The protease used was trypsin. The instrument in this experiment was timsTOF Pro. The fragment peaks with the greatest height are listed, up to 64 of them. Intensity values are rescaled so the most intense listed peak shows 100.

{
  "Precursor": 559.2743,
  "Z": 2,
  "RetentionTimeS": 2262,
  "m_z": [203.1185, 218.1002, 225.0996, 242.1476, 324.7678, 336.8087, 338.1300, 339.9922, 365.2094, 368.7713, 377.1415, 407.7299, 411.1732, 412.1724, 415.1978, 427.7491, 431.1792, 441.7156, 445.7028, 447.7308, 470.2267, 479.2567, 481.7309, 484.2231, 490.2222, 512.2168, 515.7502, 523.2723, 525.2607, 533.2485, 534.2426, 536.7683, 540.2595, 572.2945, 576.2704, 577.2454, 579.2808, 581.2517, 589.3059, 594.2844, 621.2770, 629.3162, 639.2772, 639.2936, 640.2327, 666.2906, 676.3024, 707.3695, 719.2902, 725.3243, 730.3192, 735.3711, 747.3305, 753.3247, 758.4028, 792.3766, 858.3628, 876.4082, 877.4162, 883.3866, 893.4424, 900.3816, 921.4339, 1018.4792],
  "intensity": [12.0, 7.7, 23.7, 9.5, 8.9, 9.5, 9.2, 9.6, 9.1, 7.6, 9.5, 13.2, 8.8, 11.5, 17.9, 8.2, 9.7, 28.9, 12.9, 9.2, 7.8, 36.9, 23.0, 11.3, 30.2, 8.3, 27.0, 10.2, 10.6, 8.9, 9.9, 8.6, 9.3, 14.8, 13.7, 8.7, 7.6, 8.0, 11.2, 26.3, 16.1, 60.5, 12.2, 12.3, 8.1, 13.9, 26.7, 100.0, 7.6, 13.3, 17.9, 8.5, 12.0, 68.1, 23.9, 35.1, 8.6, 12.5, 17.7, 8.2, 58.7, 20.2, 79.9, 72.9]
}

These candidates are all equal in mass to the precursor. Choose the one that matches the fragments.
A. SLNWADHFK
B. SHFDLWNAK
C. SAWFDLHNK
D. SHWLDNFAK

D

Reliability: 99%
Fragment assignments: y3+ = 365.21, y4+ = 479.26, y5+ = 594.28, y6+ = 707.37, y7+ = 893.44, y8++ = 515.75, b2+ = 225.10, b3+ = 411.17, b5+ = 639.29, b6+ = 753.32, b7+ = 900.38, y5-H2O+ = 576.27, y7-NH3+ = 876.41, b5-H2O+ = 621.28, int DNF = 377.14, int LDNF = 490.22